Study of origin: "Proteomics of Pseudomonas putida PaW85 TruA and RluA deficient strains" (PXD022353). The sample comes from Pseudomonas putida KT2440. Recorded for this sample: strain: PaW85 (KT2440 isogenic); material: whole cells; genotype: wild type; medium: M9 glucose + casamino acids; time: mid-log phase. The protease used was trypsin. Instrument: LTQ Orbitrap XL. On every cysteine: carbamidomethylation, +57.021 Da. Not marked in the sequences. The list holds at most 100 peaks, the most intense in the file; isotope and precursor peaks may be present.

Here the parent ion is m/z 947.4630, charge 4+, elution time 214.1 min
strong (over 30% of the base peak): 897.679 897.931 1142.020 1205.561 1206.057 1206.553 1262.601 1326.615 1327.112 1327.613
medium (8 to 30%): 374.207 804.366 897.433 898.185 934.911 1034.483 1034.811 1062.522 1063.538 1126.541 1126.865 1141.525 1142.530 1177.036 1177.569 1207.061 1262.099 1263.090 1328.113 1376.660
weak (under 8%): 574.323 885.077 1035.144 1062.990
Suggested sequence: LSPIYLADYVELGAGTGVVHSSPAYGEDDFVTCKR (60%); else none of these (40%)
Measured neutral mass: 3785.823 Da
What each peak is: internal PIY = 374.207, b5 = 574.323, y33^4+ = 897.433, y33^4+ isotope = 897.679, y33^4+ 2nd isotope = 897.931, y33^4+ 3rd isotope = 898.185, y16^2+ = 934.911, y21^2+ = 1141.525, y21^2+ isotope = 1142.020, y21^2+ 2nd isotope = 1142.530, y22^2+ = 1177.036, y23^2+ = 1205.561, y23^2+ isotope = 1206.057, y23^2+ 2nd isotope = 1206.553, y23^2+ 3rd isotope = 1207.061, y24^2+ = 1262.099, y24^2+ isotope = 1262.601, y25^2+ = 1326.615, y25^2+ isotope = 1327.112, y25^2+ 2nd isotope = 1327.613, y25^2+ 3rd isotope = 1328.113